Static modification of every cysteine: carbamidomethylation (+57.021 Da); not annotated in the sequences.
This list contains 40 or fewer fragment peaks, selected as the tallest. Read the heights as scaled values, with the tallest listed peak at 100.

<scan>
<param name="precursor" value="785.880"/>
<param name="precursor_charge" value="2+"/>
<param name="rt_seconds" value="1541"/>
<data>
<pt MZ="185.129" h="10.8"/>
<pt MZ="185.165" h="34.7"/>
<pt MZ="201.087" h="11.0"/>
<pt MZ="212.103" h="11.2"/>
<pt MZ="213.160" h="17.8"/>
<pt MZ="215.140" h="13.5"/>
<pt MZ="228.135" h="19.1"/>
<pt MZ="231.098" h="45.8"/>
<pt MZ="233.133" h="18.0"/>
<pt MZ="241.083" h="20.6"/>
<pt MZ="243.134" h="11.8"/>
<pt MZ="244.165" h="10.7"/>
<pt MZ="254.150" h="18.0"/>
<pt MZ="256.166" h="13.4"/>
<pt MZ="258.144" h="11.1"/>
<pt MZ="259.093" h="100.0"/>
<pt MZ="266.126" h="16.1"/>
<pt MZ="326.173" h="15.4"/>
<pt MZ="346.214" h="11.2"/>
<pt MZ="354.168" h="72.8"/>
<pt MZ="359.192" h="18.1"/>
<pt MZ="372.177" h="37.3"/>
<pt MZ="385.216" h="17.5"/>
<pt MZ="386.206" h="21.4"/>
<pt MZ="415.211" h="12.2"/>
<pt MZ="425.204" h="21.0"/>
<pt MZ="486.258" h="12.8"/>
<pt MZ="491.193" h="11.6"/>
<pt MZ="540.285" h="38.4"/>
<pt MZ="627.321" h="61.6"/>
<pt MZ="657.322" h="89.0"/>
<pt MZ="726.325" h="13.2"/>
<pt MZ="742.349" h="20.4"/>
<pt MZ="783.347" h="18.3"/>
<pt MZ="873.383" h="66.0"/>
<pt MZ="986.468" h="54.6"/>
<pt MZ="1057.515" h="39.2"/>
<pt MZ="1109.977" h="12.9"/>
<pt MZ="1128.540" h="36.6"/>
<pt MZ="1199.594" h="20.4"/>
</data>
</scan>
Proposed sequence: EELAAALMDSHQQK
Estimated confidence: firm
Modified residues: none; Bond coverage: 9 of 13; Neutral mass: 1569.745 Da; Residues whose order the peaks leave open: H11-K14
Ions assigned: 185.129 internal-LA, 215.140 internal-EL-CO, 231.098 a2, 241.083 b2-H2O, 243.134 internal-EL, 256.166 internal-LAA, 258.144 y2-NH3, 259.093 b2, 266.126 internal-HQ, 354.168 b3-H2O, 372.177 b3, 386.206 y3-NH3, 425.204 b4-H2O, 540.285 y4, 627.321 y5, 742.349 y6, 873.383 y7, 986.468 y8, 1057.515 y9, 1128.540 y10, 1199.594 y11

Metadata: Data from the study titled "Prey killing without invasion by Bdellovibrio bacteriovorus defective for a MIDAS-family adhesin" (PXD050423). Sample conditions: organism: Escherichia coli prey with Bdellovibrio bacteriovorus predator; strain: B. bacteriovorus HD100 Δbd0875 on E. coli S17-1; material: empty bdelloplasts enriched by Percoll gradient; genotype: predator deletion of bd0875 (MIDAS adhesin). The enzyme used for digestion was trypsin. Instrument: Q Exactive (fragmentation by HCD).